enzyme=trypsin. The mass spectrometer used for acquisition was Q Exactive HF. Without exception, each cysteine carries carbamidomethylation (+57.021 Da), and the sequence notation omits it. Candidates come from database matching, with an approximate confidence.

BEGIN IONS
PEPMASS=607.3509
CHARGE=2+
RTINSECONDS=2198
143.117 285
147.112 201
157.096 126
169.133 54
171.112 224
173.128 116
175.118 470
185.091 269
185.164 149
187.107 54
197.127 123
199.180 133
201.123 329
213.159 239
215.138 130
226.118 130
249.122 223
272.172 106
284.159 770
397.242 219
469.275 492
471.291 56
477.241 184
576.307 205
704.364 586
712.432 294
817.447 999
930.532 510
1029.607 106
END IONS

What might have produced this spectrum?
{"SPVILQVSSGAR": "99%"}

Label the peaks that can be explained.
157.096 [a2], 169.133 [int(PV-CO)], 175.118 [y1], 185.091 [b2], 185.164 [int(VI-CO)], 187.107 [int(VS)], 197.127 [int(PV)], 213.159 [int(VI)], 284.159 [b3], 397.242 [b4], 477.241 [y5], 576.307 [y6], 704.364 [y7], 817.447 [y8], 930.532 [y9], 1029.607 [y10]

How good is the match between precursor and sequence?
The calculated value is m/z 607.3486, and the resulting error is +3.8 ppm.

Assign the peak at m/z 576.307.
The signal at m/z 576.307 corresponds to y6, namely the last 6 residues (VSSGAR), charge 1+.

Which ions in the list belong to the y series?
y1, y5, y6, y7, y8, y9 and y10.

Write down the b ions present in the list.
b2, b3 and b4.